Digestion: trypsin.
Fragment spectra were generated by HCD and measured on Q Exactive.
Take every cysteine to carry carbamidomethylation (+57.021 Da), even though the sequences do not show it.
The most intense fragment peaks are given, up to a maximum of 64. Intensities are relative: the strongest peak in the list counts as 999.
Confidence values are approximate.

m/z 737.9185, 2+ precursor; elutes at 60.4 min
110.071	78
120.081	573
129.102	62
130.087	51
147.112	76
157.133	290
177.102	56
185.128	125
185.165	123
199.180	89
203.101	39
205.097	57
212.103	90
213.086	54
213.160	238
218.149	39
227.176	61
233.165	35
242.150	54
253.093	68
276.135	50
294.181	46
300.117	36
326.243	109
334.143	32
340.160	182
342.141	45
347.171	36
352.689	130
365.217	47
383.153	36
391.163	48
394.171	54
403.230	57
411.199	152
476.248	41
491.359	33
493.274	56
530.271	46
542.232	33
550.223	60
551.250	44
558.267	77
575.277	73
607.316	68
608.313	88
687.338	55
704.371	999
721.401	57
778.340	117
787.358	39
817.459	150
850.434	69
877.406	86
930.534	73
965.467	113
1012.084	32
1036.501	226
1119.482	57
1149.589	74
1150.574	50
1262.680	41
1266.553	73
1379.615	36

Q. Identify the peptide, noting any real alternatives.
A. VLLIADEIATGFGR - 99%

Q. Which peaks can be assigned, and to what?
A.
* 120.081 = F immonium
* 157.133 = IA-CO internal
* 177.102 = GF-CO internal
* 185.128 = IA internal
* 185.165 = a2
* 199.180 = LL-CO internal
* 205.097 = GF internal
* 213.160 = b2
* 227.176 = LL internal
* 326.243 = b3
* 352.689 = y7-NH3++
* 608.313 = y6
* 704.371 = y7-NH3
* 721.401 = y7
* 850.434 = y8
* 965.467 = y9
* 1036.501 = y10
* 1149.589 = y11
* 1262.680 = y12

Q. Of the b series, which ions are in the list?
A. b2 and b3.

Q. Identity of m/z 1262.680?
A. m/z: 1262.680 | Ion: y12 | Description: the last 12 residues (LIADEIATGFGR), charge 1+

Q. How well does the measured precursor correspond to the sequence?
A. A theoretical m/z of 737.9168 puts the error at +2.2 ppm.